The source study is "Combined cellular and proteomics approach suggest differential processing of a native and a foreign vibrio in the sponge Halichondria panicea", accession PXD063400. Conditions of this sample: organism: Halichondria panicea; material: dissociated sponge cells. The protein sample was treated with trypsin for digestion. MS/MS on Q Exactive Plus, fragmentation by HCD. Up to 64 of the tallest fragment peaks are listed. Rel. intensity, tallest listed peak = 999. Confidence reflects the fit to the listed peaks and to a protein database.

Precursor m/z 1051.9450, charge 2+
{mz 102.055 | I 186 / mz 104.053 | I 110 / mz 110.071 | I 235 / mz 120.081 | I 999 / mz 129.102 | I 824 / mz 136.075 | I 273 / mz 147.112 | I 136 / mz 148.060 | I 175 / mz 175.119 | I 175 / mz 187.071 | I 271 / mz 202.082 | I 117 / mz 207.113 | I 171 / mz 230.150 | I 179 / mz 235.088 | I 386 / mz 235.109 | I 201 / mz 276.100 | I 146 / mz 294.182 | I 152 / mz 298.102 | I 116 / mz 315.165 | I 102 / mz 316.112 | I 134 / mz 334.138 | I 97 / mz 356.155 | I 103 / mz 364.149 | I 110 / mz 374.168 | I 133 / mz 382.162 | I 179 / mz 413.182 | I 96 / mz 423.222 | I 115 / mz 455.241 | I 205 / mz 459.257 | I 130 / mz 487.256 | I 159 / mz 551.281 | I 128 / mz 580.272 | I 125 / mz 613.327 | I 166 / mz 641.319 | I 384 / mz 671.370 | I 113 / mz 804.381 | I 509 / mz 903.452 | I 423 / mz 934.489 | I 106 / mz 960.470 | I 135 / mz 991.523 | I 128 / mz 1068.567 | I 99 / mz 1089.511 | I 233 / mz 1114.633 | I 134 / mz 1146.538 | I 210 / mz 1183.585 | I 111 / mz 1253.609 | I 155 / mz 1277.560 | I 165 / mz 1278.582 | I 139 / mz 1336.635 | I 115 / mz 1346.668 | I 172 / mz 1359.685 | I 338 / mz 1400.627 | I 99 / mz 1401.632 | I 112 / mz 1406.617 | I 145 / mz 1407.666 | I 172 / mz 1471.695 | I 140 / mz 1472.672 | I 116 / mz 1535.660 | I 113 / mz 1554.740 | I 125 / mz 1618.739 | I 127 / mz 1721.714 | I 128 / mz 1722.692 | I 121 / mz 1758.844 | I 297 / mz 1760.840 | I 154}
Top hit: AFVHWYVGEGMEEGEFSE 0.99
Mods: none
Formula: C96H127N21O31S
Error: +1.3 ppm
Intensity explained: 52%
Backbone bonds with an ion: 13 of 17
Order not fixed by the main ion series: A1-H4, G14-E15
Annotation: Imm-F (120.081), b6 (804.381), b7 (903.452), y2 (235.088), b5 (641.319), Imm-Y (136.075), internal-GE (187.071), Imm-H (110.071), b9 (1089.511), b10 (1146.538), b4 (455.241), internal-FS (235.109), Imm-E (102.055), y3 (382.162), y1 (148.060), internal-FS-CO (207.113), a5 (613.327), b11 (1277.560), b12 (1406.617), b8 (960.470), internal-EEG (316.112), b15 (1721.714), internal-EEG-H2O (298.102), b13 (1535.660), y3-H2O (364.149), Imm-M (104.053), internal-GEF (334.138)